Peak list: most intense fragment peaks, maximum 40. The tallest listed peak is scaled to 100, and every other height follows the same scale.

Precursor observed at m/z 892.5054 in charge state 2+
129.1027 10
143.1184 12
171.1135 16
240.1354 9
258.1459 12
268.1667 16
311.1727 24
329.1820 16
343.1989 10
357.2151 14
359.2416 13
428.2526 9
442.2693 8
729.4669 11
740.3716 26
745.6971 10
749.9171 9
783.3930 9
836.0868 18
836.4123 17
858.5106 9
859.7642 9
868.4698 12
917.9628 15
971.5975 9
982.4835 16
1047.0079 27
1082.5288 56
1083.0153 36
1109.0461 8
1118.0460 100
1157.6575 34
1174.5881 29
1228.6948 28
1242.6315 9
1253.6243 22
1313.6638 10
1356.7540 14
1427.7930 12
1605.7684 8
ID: ATIAAQAGEIEGLKGQVK
Confidence: very likely, 90%
Molecular formula: C77H134N22O26
Calculated mass: 1782.9840 Da
Mass error: +6.9 ppm
Explained intensity: 24%
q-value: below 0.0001
Taxon: Nitratidesulfovibrio vulgaris
Measured neutral mass: 1782.996 Da
Ion assignments:
129.1027 10 y1-H2O
143.1184 12 unassigned
171.1135 16 unassigned
240.1354 9 unassigned
258.1459 12 unassigned
268.1667 16 b3-H2O
311.1727 24 unassigned
329.1820 16 unassigned
343.1989 10 unassigned
357.2151 14 b4
359.2416 13 unassigned
428.2526 9 b5
442.2693 8 unassigned
729.4669 11 y7
740.3716 26 unassigned
745.6971 10 unassigned
749.9171 9 y15++
783.3930 9 unassigned
836.0868 18 unassigned
836.4123 17 unassigned
858.5106 9 y8
859.7642 9 unassigned
868.4698 12 unassigned
917.9628 15 unassigned
971.5975 9 y9
982.4835 16 unassigned
1047.0079 27 unassigned
1082.5288 56 unassigned
1083.0153 36 unassigned
1109.0461 8 unassigned
1118.0460 100 unassigned
1157.6575 34 y11
1174.5881 29 unassigned
1228.6948 28 y12
1242.6315 9 unassigned
1253.6243 22 unassigned
1313.6638 10 unassigned
1356.7540 14 y13
1427.7930 12 y14
1605.7684 8 unassigned
Probably co-isolated: VASAIAAEETKYEASTWKHEDLAR, 3+, precursor 892.79. Ions: b2 171.1135, b3 258.1459, b4 329.1820, y3 359.2416, b5 442.2693, y6 740.3716, y7 868.4698, y10 1242.6315, y11 1313.6638, y13 1605.7684

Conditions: Organisms in this study: Nitratidesulfovibrio vulgaris str. Hildenborough and Methanococcus maripaludis S2. The sample: material: whole cells; medium: CCMA medium, anaerobic, 37 °C; time: stationary phase. Cleavage enzyme: trypsin. Spectra were recorded on Orbitrap Exploris 480 using HCD fragmentation.